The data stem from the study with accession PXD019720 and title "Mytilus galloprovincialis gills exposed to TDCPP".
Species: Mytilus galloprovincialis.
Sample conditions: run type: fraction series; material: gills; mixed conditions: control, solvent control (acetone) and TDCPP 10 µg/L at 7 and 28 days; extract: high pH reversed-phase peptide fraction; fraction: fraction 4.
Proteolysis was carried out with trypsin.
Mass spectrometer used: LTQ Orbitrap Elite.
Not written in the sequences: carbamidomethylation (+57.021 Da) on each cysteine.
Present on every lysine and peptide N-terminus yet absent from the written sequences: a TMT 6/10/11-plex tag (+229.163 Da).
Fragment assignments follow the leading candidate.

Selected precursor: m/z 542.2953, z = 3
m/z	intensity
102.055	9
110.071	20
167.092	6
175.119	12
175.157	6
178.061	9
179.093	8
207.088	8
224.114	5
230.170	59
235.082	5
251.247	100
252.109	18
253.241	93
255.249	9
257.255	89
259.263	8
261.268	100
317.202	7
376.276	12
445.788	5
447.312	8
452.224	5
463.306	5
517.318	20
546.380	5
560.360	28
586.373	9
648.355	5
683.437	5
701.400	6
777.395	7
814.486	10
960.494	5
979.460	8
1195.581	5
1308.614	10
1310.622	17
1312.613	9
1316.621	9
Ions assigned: 175.119 y1 +R, 1195.581 y8, 317.202 b1 +S, 517.318 b3 +LS, 648.355 b4 +M, 777.395 b5 +E, 979.460 b7 +SD, 960.494 y6-NH3, 102.055 immonium E, 230.170 tag ion
Likeliest peptide: SLSMESDKNR 90%
PTMs: only the fixed ones | Chemical formula: C61[13C]8H119N17[15N]2O23S | Theoretical neutral mass: 1623.8656 Da | Precursor error: -0.9 ppm | Bonds covered: 7 of 9 | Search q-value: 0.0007 | Taxon: Mytilus galloprovincialis | Order taken from the database: S6-D7, K8-N9